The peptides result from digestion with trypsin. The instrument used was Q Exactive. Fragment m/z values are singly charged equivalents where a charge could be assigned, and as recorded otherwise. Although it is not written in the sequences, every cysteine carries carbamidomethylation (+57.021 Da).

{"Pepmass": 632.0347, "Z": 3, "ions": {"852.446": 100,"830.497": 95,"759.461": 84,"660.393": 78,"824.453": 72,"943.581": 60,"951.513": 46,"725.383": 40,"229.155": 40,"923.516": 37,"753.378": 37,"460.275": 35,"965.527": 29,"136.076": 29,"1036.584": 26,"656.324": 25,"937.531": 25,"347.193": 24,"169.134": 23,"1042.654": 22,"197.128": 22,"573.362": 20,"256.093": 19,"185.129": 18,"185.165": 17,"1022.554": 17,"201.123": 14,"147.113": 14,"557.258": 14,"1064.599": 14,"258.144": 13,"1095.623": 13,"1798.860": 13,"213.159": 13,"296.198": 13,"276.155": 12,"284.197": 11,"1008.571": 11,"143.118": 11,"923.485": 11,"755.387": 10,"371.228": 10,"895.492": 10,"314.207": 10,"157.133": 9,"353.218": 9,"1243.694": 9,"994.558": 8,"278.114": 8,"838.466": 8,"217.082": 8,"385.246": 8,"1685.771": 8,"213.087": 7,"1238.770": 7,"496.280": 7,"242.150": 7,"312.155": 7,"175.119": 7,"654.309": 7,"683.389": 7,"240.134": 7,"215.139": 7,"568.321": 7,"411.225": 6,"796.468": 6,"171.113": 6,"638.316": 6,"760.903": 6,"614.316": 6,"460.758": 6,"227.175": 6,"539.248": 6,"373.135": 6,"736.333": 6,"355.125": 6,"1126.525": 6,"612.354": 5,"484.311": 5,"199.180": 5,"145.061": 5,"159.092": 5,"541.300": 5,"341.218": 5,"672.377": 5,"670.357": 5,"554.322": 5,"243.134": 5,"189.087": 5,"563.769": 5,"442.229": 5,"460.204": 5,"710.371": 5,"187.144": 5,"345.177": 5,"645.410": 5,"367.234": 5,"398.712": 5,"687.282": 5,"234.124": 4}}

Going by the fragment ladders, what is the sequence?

Neutral mass 1893.082 Da (precursor m/z 632.0347, 3+).

y ladder, starting at 19.018 for water plus a proton, read from the C-terminus:
y1 147.113: +128.095 = K
y2 276.155: +129.042 = E
y3 347.193: +71.038 = A
y4 460.275: +113.082 = L/I
y5 573.362: +113.087 = L/I
y6 660.393: +87.031 = S
y7 759.461: +99.068 = V
y8 830.497: +71.036 = A
y9 943.581: +113.084 = L/I
y10 1042.654: +99.073 = V
y12 1238.770: +196.116 = a gap that fits P + V (order open)
Interval from the last y ion to the full peptide (MH+): 655.32 = a gap, left open

b fragments, read from the N-terminus, starting with one proton (1.007):
b2 197.128: +196.121 = a gap that fits P + V (order open)
b3 312.155: +115.027 = D
b5 541.300: +229.145 = a gap that fits K + T (order open)
b6 656.324: +115.024 = D
b7 753.378: +97.054 = P
b8 852.446: +99.068 = V
b9 951.513: +99.067 = V
b10 1064.599: +113.086 = L/I

What the steps support is <196.121>D<229.145>DPVVLAVSLLAEK; they leave the rest open. L stands for leucine or isoleucine, which have the same mass.

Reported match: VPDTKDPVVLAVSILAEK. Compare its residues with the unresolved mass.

VP weighs 196.121, for the gap of 196.121.
TK weighs 229.143, for the gap of 229.145.
The whole peptide comes to 1893.082 Da, against 1893.082 measured.

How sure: very high
What each peak is:
852.446 → b8
830.497 → y8
759.461 → y7
660.393 → y6
824.453 → a8
943.581 → y9
951.513 → b9
725.383 → a7
923.516 → a9
753.378 → b7
460.275 → y4
656.324 → b6
347.193 → y3
169.134 → a2
1042.654 → y10
197.128 → b2
573.362 → y5
185.129 → int. LA
185.165 → int. VL-CO
201.123 → int. SI
147.113 → y1
557.258 → int. PDTKD
1064.599 → b10
258.144 → y2-H2O
213.159 → int. VL
296.198 → int. PVV
276.155 → y2
284.197 → int. VLA
143.118 → int. AV-CO
371.228 → y7-H2O++
314.207 → int. SIL
157.133 → int. LA-CO
217.082 → int. DT
385.246 → int. SILA
213.087 → int. PD
1238.770 → y12
312.155 → b3
654.309 → int. PDTKDP
568.321 → b11++
411.225 → int. DPVV
171.113 → int. AV
638.316 → b6-H2O
227.175 → int. IL
199.180 → int. IL-CO
541.300 → b5
189.087 → int. DT-CO
442.229 → int. PDTK
460.204 → int. DTKD
345.177 → int. DTK